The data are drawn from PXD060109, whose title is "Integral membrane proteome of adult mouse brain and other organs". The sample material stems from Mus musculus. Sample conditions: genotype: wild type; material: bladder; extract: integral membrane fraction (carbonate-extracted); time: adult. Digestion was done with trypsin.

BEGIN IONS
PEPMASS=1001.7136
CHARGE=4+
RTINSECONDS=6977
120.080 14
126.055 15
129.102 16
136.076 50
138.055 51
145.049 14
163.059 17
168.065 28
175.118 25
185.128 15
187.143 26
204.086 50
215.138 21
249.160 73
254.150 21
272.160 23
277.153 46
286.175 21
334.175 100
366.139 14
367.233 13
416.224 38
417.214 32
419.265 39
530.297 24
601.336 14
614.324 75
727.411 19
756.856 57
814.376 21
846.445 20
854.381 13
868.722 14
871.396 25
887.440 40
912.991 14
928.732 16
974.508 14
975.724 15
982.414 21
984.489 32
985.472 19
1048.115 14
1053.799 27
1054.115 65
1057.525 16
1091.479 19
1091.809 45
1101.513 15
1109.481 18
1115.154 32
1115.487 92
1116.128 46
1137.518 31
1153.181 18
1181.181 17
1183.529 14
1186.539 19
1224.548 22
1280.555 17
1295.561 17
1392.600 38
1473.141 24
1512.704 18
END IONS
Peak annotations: 175.12 y1, 416.22 y4, 614.32 y6, 727.41 y7, 887.44 y8, 1512.70 y14, 756.86 y14++, 814.38 y15++, 871.40 y16++, 1392.60 y25++, 928.73 y25+++, 1053.80 y28+++, 1091.48 y29+++, 1115.15 y30+++, 1186.54 y32+++, 277.15 b2, 334.18 b3, 530.30 b5-H2O, 249.16 a2, 185.13 int. IA, 187.14 int. IT-CO, 215.14 int. IT, 254.15 int. GIT-H2O, 272.16 int. GIT, 286.18 int. TIA, 136.08 imm. Y, 1091.81 y29+++ isotope, 1115.49 y30+++ isotope
Best match: LYGITIALSQC[+57.0215]PQGHNYC[+57.0215]SVNN[+0.9840]GGC[+57.0215]THLC[+57.0215]LPTPGSR
Reliability: strong
Runners-up: n/a
Formula: C168H263N51O55S4
Theoretical neutral mass: 4002.8233 Da
Mass error: +0.5 ppm
Share of listed intensity explained: 56%
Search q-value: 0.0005
Organism: Mus musculus
Order not fixed by the main ion series: L1-Y2, T5-I6, S9-C11, P12-V20, G23-L28, P31-T32, P33-S35